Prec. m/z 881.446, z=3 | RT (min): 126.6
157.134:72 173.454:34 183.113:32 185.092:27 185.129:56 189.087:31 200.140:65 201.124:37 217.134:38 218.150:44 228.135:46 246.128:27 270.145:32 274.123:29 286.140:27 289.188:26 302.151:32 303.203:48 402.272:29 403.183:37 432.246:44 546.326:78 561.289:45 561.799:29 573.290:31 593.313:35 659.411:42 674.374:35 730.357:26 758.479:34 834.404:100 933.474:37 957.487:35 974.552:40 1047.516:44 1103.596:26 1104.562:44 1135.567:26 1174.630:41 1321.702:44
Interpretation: STVDVAISSTC(cam)TVFAESEVISQLAK
Probability: 90%
PTMs: carbamidomethylation on C11
Explained intensity: 38%
Bonds covered: 11 of 24
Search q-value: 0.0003
From protein: (R)-2-hydroxyglutaryl-CoA dehydratase activator (hgdC, D5RC21)
Measured neutral mass: 2641.316 Da
Peak labels: 546.326 y5, 200.140 y2-H2O, 218.150 y2, 1321.702 y12, 659.411 y6, 1174.630 y11, 974.552 y9, 403.183 b4, 201.124 y2-NH3, 758.479 y7, 270.145 b3-H2O, 573.290 b6, 189.087 b2, 286.140 internal DVA, 1103.596 y10

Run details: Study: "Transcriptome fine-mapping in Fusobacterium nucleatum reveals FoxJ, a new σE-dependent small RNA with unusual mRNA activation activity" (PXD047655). Organism(s): Fusobacterium nucleatum subsp. nucleatum ATCC 23726. Experimental condition: strain: ATCC 23726; material: cells; genome: NZ_CP028109.1. Digested with trypsin. Acquired on Orbitrap Fusion with HCD.